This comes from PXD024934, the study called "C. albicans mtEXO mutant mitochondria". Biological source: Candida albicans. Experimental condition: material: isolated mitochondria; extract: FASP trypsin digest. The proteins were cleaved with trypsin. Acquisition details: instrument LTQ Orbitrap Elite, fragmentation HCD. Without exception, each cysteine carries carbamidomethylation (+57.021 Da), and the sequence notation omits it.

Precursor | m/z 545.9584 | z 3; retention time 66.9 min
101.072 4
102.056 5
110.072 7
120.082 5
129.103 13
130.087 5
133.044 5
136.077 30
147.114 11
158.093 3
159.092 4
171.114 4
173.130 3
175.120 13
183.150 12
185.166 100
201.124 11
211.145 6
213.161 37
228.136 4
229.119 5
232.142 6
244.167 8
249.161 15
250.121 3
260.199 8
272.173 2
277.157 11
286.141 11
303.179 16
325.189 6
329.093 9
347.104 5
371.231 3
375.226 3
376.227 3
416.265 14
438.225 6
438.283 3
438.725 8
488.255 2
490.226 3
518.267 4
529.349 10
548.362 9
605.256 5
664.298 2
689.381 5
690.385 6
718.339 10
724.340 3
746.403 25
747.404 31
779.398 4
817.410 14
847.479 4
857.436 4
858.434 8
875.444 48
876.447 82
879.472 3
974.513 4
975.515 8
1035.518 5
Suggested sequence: LPLNYPTIDNHNPK
Estimated probability: 0.90
Not ruled out: n/a
PTMs: none
Formula: C74H114N20O22
Calculated monoisotopic mass: 1634.8417 Da
Mass error: +7.2 ppm
Explained intensity: 14%
From protein: Nucleoporin Nup120/160 beta-propeller domain-containing protein (CAALFM_C401660WA, A0A1D8PLF7)
Protein positions: 24-37
Precursor neutral mass: 1634.853 Da
Order not shown by the fragments: L1-P2, L3-Y5, P6-I8, D9-N12
Marked peaks: {"Y immonium": 136.077, "y1-H2O": 129.103, "a2": 183.150, "y1": 147.114, "y2": 244.167, "H immonium": 110.072, "b2": 211.145, "y1-NH3": 130.087, "y9": 1035.518, "y9++": 518.267, "y6": 724.340}